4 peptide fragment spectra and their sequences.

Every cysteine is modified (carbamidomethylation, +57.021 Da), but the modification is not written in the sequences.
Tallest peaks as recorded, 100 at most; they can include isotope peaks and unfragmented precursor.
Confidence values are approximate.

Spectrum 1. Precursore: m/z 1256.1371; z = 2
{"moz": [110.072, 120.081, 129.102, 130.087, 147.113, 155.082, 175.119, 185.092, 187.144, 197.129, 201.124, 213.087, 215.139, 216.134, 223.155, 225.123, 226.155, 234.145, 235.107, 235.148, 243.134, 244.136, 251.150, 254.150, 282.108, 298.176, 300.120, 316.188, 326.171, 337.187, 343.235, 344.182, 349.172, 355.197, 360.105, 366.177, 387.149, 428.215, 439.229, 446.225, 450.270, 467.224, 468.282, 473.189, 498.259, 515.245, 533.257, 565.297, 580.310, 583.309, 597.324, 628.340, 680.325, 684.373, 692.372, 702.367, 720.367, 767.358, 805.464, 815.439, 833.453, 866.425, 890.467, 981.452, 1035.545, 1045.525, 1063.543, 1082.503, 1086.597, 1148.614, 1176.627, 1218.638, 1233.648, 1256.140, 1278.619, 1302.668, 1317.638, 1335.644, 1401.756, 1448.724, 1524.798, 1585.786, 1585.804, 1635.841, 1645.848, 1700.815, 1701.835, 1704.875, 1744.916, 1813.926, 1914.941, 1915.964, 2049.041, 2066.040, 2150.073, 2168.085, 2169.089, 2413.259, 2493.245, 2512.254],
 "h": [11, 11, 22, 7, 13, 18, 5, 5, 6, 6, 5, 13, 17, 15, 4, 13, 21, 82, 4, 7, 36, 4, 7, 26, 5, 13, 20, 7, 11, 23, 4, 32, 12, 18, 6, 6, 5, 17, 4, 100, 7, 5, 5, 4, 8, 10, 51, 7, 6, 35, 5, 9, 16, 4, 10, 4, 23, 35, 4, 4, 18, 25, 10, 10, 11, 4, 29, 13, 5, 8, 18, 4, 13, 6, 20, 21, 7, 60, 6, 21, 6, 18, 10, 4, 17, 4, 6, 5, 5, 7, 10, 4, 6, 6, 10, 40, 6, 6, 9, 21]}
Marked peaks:
147.11 → y_1 +K
234.15 → y_2 +S
349.17 → y_3 +D
446.23 → y_4 +P
533.26 → y_5 +S
680.33 → y_6 +F
767.36 → y_7 +S
866.43 → y_8 +V
981.45 → y_9 +D
1082.50 → y_10 +T
1278.62 → y_12 +PV
1335.64 → y_13 +G
1448.72 → y_14 +L
1585.79 → y_15 +H
1700.82 → y_16 +D
1914.94 → y_18 +TL
2168.09 → y_21 +PGV
243.13 → b_2 +(fo)-TL
344.18 → b_3 +T
498.26 → b_5 +PG
597.32 → b_6 +V
1063.54 → b_10
1176.63 → b_11 +L
1233.65 → b_12 +G
1645.85 → b_16
1744.92 → b_17 +V
2066.04 → b_20 +SFS
129.10 → y_1-18
130.09 → y_1-17
216.13 → y_2-18
428.22 → y_4-18
515.25 → y_5-18
1317.64 → y_13-18
2150.07 → y_21-18
225.12 → b_2-18
326.17 → b_3-18
1045.53 → b_10-18
215.14 → a_2
316.19 → a_3
1035.55 → a_10
1256.14 → precursor^2
155.08 → internal PG
185.09 → internal SP
197.13 → internal PV
201.12 → internal VT
213.09 → internal PD
223.16 → internal HL-28
235.11 → internal SF
251.15 → internal HL
254.15 → internal PGV
282.11 → internal SPD-18
298.18 → internal PVT
300.12 → internal SPD
355.20 → internal TPGV
366.18 → internal LDH
387.15 → internal SPDS
467.22 → internal TLDH
468.28 → internal PGVTL
583.31 → internal PGVTLD
110.07 → immonium H
120.08 → immonium F
235.15 → y_2 iso1
244.14 → b_2 iso1
2169.09 → y_21 iso1
Candidates:
- (fo)-TLTPGVTLDHLGPVTDVSFSPDSK (prob. 0.90)
Chemical formula: C111H175N27O39
Error: +2.2 ppm
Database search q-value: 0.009
Stretches of unproven order: T1-L2, P4-G5, T7-L8, P13-V14

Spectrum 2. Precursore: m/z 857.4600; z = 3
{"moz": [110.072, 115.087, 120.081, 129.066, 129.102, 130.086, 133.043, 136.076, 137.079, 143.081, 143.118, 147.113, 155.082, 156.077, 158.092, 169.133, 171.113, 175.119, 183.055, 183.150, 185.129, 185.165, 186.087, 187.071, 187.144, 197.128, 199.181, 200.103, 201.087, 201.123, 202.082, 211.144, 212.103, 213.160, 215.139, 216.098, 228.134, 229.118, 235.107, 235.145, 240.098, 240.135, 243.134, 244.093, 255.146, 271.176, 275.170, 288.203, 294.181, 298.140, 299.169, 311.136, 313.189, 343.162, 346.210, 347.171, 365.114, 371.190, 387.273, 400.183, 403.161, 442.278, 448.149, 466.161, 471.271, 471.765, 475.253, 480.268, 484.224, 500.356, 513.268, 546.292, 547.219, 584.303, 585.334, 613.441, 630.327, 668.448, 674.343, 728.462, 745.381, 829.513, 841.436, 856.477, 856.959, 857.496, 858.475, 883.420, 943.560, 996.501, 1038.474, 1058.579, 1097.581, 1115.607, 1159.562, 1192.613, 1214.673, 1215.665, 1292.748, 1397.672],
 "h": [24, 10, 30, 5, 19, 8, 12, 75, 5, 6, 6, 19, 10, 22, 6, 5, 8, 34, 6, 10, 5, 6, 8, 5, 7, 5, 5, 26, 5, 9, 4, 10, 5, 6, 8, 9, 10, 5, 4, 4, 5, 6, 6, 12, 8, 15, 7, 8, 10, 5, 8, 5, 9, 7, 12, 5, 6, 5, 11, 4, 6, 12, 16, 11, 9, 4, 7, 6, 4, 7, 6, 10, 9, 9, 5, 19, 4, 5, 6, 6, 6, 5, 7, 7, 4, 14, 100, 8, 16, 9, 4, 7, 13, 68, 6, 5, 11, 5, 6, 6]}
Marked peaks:
175.12 → y_1 +R
288.20 → y_2 +L
387.27 → y_3 +V
500.36 → y_4 +I
613.44 → y_5 +L
728.46 → y_6 +D
829.51 → y_7 +T
943.56 → y_8 +N
1058.58 → y_9 +D
1115.61 → y_10 +G
1214.67 → y_11 +V
143.08 → b_2 +AA
240.14 → b_3 +P
1192.61 → b_12
158.09 → y_1-17
271.18 → y_2-17
115.09 → a_2
110.07 → immonium H
133.04 → immonium C(cam)
136.08 → immonium Y
137.08 → immonium Y iso1
Candidates:
- AAPIIHLGATSCYVGDNTDLIVLR as its M+1 isotope (prob. 0.90)
Chemical formula: C113H185N31O35S
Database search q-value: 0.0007
Stretches of unproven order: I4-C12

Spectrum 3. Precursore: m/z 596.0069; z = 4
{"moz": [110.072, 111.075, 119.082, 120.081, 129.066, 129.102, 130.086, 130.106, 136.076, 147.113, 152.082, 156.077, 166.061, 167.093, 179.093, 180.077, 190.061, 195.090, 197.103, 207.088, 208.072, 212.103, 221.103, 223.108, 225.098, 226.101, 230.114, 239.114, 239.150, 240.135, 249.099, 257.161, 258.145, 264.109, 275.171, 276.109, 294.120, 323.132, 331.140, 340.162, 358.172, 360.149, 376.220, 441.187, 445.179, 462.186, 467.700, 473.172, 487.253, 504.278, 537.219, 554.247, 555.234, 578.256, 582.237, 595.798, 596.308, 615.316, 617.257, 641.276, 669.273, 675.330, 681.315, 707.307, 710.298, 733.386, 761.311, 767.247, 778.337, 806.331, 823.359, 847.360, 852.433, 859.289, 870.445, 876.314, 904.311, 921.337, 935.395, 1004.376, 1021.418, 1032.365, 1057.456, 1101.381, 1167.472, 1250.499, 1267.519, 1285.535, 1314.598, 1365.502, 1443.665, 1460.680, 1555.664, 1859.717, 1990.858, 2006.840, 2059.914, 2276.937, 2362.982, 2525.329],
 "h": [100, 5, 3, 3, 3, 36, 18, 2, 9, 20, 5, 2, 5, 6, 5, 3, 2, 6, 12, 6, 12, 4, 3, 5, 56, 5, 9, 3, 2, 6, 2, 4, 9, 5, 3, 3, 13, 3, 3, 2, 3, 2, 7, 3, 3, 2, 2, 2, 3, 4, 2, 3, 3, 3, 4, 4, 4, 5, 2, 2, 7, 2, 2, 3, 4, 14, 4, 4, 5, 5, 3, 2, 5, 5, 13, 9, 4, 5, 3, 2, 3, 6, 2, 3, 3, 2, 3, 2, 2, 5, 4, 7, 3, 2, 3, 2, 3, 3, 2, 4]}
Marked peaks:
147.11 → y_1 +K
275.17 → y_2 +Q
376.22 → y_3 +T
504.28 → y_4 +Q
733.39 → y_6 +TQ
870.45 → y_7 +H
675.33 → y_11^2
225.10 → b_2 +SH
767.25 → b_6
904.31 → b_7 +H
1032.37 → b_8 +Q
669.27 → b_16^3
129.10 → y_1-18
130.09 → y_1-17
257.16 → y_2-18
258.15 → y_2-17
487.25 → y_4-17
615.32 → y_5-17
852.43 → y_7-18
1460.68 → y_12-17
2276.94 → y_18-17
207.09 → b_2-18
294.12 → b_3-98
441.19 → b_4-98
555.23 → b_5-98
806.33 → b_7-98
467.70 → b_8-98^2
1021.42 → b_9-98
1101.38 → b_9-18
1285.54 → b_11-98
1365.50 → b_11-18
707.31 → b_12-98^2
1859.72 → b_15-18
197.10 → a_2
876.31 → a_7
1004.38 → a_8
212.10 → internal TQ-18
221.10 → internal HT-18
230.11 → internal TQ
239.11 → internal HT
340.16 → internal TQQ-18
358.17 → internal TQQ
110.07 → immonium H
120.08 → immonium F
136.08 → immonium Y
111.08 → immonium H iso1
130.11 → y_1-18 iso1
226.10 → b_2 iso1
Candidates:
- SHS(ph)FNNHQSYTQHTQQTQK (prob. 0.99)
Chemical formula: C96H142N33O37P
Error: +0.1 ppm
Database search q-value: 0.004
Stretches of unproven order: S1-H2, S3-N6, S9-Q12, T14-Q15

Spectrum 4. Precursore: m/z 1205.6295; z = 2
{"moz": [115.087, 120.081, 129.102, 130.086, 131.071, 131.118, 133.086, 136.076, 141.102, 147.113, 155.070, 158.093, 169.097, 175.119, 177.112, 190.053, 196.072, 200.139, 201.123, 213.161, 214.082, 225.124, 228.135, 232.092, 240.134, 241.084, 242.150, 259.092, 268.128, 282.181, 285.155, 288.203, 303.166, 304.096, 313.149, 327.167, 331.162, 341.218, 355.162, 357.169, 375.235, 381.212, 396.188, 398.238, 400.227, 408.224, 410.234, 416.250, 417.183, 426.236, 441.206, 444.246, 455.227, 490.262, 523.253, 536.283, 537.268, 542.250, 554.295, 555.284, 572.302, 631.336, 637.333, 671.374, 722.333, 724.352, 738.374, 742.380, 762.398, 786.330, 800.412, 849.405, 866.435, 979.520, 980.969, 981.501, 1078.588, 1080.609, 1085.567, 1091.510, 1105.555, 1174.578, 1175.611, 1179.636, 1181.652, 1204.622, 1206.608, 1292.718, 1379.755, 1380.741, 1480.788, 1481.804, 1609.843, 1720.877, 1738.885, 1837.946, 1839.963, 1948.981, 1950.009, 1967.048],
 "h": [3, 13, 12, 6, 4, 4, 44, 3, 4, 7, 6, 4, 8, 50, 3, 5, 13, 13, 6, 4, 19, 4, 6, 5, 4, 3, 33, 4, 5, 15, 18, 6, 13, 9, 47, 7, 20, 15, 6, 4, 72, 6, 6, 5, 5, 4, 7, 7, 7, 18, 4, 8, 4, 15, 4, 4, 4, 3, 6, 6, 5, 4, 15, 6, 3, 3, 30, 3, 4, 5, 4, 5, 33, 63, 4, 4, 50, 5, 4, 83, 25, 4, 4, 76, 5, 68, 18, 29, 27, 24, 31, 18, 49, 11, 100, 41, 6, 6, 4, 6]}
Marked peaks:
175.12 → y_1 +R
288.20 → y_2 +L
375.24 → y_3 +S
490.26 → y_4 +D
637.33 → y_5 +F
738.37 → y_6 +T
866.44 → y_7 +Q
979.52 → y_8 +L
1078.59 → y_9 +V
1179.64 → y_10 +T
1292.72 → y_11 +L
1379.76 → y_12 +S
1480.79 → y_13 +T
1609.84 → y_14 +E
1738.89 → y_15 +E
1837.95 → y_16 +V
232.09 → b_3 +GSS
331.16 → b_4 +V
444.25 → b_5 +L
572.30 → b_6 +Q
671.37 → b_7 +V
800.41 → b_8 +E
158.09 → y_1-17
849.41 → y_7-17
1720.88 → y_15-18
1948.98 → y_17-17
214.08 → b_3-18
313.15 → b_4-18
426.24 → b_5-18
554.30 → b_6-18
555.28 → b_6-17
303.17 → a_4
416.25 → a_5
200.14 → internal QV-28
201.12 → internal SL
213.16 → internal VL
228.14 → internal QV
241.08 → internal EE-18
242.15 → internal LQ
259.09 → internal EE
341.22 → internal VLQ
120.08 → immonium F
1481.80 → y_13 iso1
Candidates:
- GSSVLQVEETSLTVLQTFDSLR as its M+1 isotope (prob. 0.99)
Chemical formula: C104H173N27O38
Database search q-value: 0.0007
Stretches of unproven order: G1-S3

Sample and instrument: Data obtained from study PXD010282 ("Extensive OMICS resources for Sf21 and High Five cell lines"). Organisms in this study: Spodoptera frugiperda and Trichoplusia ni. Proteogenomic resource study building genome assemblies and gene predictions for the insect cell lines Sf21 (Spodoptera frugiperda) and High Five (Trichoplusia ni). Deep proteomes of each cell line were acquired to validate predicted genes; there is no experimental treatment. The peptides come from proteins digested with trypsin. Processing: isotope clusters collapsed and converted to charge 1; other peaks left as measured.